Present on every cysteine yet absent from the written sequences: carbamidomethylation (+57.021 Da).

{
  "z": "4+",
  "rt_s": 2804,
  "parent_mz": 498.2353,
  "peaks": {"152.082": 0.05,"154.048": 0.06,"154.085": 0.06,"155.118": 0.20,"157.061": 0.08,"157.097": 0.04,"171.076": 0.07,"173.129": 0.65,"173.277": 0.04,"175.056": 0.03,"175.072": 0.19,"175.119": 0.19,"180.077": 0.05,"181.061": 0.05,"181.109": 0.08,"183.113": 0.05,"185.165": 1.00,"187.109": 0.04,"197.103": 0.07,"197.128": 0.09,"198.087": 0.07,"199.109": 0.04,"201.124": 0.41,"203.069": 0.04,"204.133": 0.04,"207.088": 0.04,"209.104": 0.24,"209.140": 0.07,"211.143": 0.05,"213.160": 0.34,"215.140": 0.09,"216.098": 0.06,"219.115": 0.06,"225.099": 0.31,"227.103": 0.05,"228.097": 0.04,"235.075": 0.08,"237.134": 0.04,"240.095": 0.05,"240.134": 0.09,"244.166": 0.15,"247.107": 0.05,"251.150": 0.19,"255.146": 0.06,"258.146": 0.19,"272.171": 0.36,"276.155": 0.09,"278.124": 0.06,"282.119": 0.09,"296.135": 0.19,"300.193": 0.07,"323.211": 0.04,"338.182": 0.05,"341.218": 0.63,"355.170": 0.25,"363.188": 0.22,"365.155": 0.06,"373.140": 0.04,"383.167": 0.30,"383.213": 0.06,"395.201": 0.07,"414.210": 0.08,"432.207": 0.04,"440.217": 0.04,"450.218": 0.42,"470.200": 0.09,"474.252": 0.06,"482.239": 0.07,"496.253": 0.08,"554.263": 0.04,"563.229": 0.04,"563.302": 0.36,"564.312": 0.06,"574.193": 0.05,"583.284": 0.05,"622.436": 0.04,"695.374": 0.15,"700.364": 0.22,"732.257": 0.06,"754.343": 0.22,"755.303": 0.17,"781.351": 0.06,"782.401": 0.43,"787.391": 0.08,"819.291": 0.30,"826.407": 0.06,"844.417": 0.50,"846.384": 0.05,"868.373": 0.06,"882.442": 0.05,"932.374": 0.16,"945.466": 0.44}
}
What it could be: {"LSSAHSM(+15.99)SDLTGSHLSSEK": "99%"}
Mods: oxidation on M7
Monoisotopic mass: 1988.9109 Da
Precursor error: +0.6 ppm
Explained intensity: 37%
Bonds covered: 12 of 18
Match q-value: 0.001
Organism: Mus musculus
Order taken from the database: L1-S2, S3-H5, M7-D9, E18-K19
Peak annotations:
276.155 y2
363.188 y3
450.218 y4
563.302 y5
700.364 y6
787.391 y7
844.417 y8
945.466 y9
201.124 b2
496.253 b5
583.284 b6
932.374 b9
258.146 y2-H2O
432.207 y4-H2O
826.407 y8-H2O
183.113 b2-H2O
173.129 a2
482.239 prec-CH4SO++++
278.124 int SAH-H2O
282.119 int GSH
296.135 int SAH
338.182 int SHL
383.167 int SSAH
395.201 int GSHL
Further peaks fit a co-eluting peptide: LVSPEQPPK, 2+, precursor 497.78. Ions: b2 213.160, y2 244.166, b3 300.193, y3 341.218, y6 695.374, y7 782.401

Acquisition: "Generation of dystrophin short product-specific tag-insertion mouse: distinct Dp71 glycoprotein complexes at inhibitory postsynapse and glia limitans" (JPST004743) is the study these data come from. The sample was obtained from Mus musculus. Digested with trypsin. MS instrument: Q Exactive | fragmentation: HCD.